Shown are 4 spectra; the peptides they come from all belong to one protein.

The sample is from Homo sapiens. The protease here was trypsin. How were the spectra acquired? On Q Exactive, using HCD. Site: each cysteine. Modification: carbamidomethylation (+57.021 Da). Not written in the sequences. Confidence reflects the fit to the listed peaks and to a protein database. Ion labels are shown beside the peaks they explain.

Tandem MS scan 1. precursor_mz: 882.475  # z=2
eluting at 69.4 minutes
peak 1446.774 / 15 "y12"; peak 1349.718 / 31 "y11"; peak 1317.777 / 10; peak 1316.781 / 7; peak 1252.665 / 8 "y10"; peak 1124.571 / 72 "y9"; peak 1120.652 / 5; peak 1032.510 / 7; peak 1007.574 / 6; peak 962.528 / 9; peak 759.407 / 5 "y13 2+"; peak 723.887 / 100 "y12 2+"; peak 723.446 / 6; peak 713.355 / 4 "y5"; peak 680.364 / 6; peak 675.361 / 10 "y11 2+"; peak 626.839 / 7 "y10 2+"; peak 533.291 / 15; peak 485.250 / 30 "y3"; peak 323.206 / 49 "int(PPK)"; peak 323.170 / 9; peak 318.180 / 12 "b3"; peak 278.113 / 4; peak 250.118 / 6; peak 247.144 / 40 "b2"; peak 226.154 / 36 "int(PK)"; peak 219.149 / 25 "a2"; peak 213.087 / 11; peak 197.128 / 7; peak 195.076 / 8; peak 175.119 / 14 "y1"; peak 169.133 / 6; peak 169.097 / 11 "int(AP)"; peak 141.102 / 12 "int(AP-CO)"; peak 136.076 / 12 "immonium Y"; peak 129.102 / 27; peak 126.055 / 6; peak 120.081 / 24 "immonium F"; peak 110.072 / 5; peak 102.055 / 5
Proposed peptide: VFAPPKPSNILDYFR (0.99)

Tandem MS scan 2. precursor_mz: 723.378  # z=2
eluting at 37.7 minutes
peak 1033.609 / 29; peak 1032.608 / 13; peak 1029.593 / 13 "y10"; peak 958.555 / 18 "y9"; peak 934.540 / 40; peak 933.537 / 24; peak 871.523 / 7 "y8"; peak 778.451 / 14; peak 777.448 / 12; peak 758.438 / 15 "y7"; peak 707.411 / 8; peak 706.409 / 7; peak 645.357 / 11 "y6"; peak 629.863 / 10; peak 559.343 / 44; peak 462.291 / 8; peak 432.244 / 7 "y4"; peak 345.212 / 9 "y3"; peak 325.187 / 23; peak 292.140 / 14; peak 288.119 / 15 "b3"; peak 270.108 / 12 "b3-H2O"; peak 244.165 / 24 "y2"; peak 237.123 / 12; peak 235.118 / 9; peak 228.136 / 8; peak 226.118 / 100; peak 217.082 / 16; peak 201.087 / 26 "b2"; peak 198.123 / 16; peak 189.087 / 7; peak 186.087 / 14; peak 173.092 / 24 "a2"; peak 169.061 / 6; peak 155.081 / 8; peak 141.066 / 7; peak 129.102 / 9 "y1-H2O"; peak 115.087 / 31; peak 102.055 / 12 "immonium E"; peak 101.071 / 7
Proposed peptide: AESEASLLNVSTPK (0.99)

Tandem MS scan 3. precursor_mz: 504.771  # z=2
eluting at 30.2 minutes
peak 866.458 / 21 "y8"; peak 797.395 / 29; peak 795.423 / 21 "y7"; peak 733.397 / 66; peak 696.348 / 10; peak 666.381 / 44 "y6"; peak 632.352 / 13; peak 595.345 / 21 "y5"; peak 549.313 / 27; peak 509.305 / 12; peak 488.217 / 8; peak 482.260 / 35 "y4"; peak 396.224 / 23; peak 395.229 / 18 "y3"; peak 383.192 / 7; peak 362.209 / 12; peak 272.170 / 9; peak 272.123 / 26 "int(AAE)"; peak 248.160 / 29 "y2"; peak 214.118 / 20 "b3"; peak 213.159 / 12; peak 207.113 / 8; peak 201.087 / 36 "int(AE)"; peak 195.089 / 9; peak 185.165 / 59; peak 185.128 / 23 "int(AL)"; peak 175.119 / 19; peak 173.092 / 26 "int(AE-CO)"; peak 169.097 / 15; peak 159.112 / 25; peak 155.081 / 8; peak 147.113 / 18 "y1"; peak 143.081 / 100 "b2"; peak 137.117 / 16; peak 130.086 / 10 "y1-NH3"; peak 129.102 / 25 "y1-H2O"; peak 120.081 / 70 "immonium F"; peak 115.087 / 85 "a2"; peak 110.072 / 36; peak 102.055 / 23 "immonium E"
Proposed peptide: AAAEALSFTK (0.99)

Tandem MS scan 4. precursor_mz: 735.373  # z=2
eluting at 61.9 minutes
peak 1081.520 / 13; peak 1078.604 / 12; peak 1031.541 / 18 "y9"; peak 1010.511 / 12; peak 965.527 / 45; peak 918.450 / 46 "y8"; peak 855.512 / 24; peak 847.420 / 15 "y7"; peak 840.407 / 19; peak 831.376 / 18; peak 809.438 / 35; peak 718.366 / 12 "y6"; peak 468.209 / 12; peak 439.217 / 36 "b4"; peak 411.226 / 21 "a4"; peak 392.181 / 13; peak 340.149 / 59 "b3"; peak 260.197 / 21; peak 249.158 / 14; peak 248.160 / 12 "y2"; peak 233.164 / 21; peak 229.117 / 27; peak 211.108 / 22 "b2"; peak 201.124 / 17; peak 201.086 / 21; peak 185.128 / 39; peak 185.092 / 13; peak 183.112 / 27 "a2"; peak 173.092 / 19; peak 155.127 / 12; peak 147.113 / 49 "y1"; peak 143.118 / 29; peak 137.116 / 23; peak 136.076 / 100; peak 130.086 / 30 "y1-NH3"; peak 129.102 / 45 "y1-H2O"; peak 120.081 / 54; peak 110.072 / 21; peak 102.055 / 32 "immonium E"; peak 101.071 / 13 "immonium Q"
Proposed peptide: (-17.03)-QVEVLAENIQDTK (0.90)

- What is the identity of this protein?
  ATPase family AAA domain-containing protein 5 (ATAD5, Q96QE3).